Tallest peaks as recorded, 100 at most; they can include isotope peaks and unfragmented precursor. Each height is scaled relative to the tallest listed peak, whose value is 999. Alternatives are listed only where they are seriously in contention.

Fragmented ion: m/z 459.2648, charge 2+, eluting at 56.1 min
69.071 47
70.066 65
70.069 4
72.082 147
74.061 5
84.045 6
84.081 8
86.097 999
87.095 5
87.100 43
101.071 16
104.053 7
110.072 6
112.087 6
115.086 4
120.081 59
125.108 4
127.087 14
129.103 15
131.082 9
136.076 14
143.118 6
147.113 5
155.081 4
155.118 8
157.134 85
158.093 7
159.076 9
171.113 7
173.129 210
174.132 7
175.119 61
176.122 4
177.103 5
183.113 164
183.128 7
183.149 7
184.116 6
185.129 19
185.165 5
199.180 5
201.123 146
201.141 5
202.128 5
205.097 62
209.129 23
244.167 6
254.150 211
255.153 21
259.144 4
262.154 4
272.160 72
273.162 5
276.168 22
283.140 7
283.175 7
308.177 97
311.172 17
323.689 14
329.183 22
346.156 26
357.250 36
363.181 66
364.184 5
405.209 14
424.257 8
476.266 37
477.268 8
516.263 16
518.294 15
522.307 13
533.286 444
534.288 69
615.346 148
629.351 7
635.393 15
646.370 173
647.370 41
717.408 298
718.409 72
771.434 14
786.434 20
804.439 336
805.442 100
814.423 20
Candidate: ISAIGIGMR
ID confidence: 0.99
Mods: none; Monoisotopic mass: 916.5164 Da; Mass error: -1.5 ppm; Residues whose order the peaks leave open: G7-M8
Annotation: 86.10 immonium L/I, 87.10 immonium L/I isotope, 104.05 immonium M, 112.09 immonium R-NH3, 131.08 internal SA-CO, 143.12 internal IG-CO, 157.13 internal AI-CO, 158.09 y1-NH3, 159.08 internal SA, 171.11 internal IG, 173.13 a2, 174.13 a2 isotope, 175.12 y1, 176.12 y1 isotope, 183.11 b2-H2O, 184.12 b2-H2O isotope, 185.13 internal AI, 201.12 b2, 202.13 b2 isotope, 244.17 a3, 254.15 b3-H2O, 255.15 b3-H2O isotope, 272.16 b3, 273.16 b3 isotope, 323.69 y6++, 329.18 internal SAIG, 346.16 y3-NH3, 363.18 y3, 364.18 y3 isotope, 424.26 b5-H2O, 476.27 y4, 477.27 y4 isotope, 516.26 y5-NH3, 533.29 y5, 534.29 y5 isotope, 646.37 y6, 647.37 y6 isotope, 717.41 y7, 718.41 y7 isotope, 786.43 y8-H2O, 804.44 y8, 805.44 y8 isotope

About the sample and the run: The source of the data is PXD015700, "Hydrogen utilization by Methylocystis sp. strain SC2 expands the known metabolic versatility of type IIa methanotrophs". Species of origin: Methylocystis hydrogenophila. Protease used: trypsin. Spectrometer: Q Exactive.